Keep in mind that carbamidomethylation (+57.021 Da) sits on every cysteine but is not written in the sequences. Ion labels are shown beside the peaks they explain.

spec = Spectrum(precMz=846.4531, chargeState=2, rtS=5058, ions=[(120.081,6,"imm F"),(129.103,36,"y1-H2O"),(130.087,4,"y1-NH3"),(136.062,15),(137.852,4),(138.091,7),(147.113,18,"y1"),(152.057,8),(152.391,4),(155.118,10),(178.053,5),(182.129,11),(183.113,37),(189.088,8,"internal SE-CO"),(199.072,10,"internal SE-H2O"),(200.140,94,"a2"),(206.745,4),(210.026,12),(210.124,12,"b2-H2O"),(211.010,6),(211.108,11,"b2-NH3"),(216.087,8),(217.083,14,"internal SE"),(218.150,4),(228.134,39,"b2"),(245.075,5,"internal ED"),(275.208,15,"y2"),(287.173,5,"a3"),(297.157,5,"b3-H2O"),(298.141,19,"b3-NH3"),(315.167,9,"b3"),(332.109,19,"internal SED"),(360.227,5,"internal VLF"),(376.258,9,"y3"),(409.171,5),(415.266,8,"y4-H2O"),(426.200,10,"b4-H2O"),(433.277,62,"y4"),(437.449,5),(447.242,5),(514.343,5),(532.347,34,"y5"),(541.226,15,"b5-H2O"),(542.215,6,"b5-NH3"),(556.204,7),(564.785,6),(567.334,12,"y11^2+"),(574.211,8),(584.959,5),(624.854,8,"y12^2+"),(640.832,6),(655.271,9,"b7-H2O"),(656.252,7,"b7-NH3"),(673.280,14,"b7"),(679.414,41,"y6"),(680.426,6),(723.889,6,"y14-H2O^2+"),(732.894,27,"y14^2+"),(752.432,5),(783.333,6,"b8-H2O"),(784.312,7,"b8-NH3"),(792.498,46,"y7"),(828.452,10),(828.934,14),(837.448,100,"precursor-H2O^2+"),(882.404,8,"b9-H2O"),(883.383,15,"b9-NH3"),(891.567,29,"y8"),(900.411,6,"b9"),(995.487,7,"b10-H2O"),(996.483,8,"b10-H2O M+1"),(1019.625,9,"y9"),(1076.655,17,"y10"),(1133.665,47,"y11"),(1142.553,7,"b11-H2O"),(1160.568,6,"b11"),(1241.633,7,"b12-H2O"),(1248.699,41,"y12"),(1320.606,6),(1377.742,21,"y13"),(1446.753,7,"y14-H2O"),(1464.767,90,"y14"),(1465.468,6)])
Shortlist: {"QVSEDGGQVLFVGTKK": "99%"}
Calculated mass: 1690.8890 Da | Mass error: +1.6 ppm | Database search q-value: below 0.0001 | Protein's organism: Staphylococcus aureus | Observed mass: 1690.892 Da | Stretches of unproven order: Q1-V2

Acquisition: Species: Staphylococcus aureus. Sample details: material: cytoplasmic proteins; method: label-free nanoLC-MS/MS. Cleaved with trypsin.